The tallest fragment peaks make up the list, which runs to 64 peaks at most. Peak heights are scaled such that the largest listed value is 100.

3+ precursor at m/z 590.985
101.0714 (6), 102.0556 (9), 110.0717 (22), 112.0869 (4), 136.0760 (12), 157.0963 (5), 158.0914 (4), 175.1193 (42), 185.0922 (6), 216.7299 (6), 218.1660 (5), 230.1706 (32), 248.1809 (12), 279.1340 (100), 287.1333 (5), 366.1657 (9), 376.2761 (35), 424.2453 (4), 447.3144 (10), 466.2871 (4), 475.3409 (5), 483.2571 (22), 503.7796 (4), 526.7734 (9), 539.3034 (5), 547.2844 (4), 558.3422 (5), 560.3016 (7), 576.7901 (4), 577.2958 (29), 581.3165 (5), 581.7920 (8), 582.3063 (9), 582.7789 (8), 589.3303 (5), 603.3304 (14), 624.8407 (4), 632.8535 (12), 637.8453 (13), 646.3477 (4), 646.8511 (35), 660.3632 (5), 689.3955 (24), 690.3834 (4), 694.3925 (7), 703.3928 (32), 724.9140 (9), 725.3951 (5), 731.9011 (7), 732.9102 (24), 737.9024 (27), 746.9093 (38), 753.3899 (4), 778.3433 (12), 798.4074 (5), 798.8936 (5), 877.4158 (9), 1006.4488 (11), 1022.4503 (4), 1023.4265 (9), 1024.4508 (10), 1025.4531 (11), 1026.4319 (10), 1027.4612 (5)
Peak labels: 279.1340: y2, 366.1657: y3, 424.2453: b2, 503.7796: b7++, 539.3034: b8++, 603.3304: b9++, 646.8511: b10++, 703.3928: b11++, 746.9093: b12++, 637.8453: b10-H2O++, 694.3925: b11-H2O++, 737.9024: b12-H2O++, 287.1333: internal-AQS, 101.0714: immonium Q, 102.0556: immonium E, 110.0717: immonium H, 112.0869: immonium R-NH3, 136.0760: immonium Y, 230.1706: tag ion
Assignment: [TMT6plex]-GHLSRPEAQSLSPY
Reliability: 0.99
Other candidates: nothing close
PTMs: a TMT 6/10/11-plex tag on the N-terminus | Elemental formula: C75[13C]4H124N21[15N]O24 | Monoisotopic mass: 1769.9263 Da | Bond coverage: 7 of 13 | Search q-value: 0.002 | Protein: Metastasis-associated gene family, member 2 (Mta2, B2GV01) | Protein positions: 424-437 | Protein's organism: Rattus norvegicus | Peptide ends: one end was not made by the enzyme

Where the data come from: Sample source (organism): Rattus norvegicus. Conditions of this sample: material: adenohypophysis; multiplexed conditions: negative control and GnRH (gonadorelin) treated. The proteins were cleaved with trypsin. Spectra were acquired by HCD fragmentation; the instrument was Q Exactive HF.